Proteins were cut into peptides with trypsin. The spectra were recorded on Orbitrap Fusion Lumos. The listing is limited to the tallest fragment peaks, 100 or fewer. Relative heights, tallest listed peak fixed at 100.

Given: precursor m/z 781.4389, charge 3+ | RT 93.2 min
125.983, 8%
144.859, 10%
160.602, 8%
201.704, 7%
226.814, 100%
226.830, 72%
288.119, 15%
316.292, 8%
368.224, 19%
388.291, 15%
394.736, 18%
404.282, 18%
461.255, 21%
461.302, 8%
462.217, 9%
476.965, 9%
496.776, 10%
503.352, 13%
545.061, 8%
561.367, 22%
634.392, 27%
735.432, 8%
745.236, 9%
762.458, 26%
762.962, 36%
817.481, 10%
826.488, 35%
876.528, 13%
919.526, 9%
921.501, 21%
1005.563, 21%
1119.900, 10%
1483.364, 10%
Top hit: [TMTpro]-VVMTADAVK[TMTpro]QVEEMLA, 90%
Molecular formula: C90[13C]14H178N20[15N]4O31S2 | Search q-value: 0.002 | Neutral mass: 2341.295 Da
Marked peaks: 288.12: TAD internal, 404.28: b1, 503.35: b2, 634.39: b3, 735.43: b4, 762.46: b9^2, 762.96: b9^2 isotope, 817.48: b10-H2O^2, 826.49: b10^2, 921.50: b6